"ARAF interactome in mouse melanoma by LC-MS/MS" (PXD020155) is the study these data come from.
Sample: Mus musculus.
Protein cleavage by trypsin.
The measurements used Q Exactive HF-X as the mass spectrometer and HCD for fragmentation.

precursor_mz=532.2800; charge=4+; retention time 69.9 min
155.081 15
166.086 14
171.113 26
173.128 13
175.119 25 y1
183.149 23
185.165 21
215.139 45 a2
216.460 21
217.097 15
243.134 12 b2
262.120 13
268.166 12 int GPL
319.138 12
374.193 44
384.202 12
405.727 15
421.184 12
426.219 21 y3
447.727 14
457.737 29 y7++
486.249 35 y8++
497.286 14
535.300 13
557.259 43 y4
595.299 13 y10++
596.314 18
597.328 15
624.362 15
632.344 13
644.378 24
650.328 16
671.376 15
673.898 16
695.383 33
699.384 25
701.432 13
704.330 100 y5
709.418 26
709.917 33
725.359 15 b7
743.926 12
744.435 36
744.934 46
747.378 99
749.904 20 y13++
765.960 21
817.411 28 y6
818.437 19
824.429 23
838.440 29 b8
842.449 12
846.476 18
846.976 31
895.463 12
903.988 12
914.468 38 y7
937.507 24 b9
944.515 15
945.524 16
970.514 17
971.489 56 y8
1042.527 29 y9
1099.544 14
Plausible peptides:
1) LEDGRGPLVFAGPIFMNHR (0.99)
Calculated monoisotopic mass: 2125.0891 Da | Error: +0.8 ppm | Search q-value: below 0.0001 | Protein: E3 ubiquitin-protein ligase MYCBP2 (Mycbp2, Q7TPH6) | Protein positions: 872-890 | Species: Mus musculus | Precursor neutral mass: 2125.091 Da